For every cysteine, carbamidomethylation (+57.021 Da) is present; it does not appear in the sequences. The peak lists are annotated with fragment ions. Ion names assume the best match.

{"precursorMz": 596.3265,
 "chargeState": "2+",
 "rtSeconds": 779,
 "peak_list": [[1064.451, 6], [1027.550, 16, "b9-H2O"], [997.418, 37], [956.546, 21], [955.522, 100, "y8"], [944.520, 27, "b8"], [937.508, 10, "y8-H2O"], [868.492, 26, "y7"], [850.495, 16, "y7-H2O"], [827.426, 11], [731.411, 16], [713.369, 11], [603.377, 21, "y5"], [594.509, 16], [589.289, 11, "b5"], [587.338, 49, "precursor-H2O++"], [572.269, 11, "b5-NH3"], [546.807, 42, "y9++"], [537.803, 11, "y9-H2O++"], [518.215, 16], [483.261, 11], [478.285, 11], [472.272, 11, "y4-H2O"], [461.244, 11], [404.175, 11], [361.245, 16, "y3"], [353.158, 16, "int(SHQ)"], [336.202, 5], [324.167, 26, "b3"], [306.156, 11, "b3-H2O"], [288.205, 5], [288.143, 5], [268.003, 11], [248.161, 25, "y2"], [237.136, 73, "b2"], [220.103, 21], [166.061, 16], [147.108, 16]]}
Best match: VHSHQIELTK
Probability correct: 0.99
Modifications: none
Formula: C52H86N16O16
Monoisotopic mass: 1190.6408 Da
Precursor mass error: -1.9 ppm
Share of listed intensity explained: 67%
Bond coverage: 6 of 9

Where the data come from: Proteolysis was carried out with trypsin.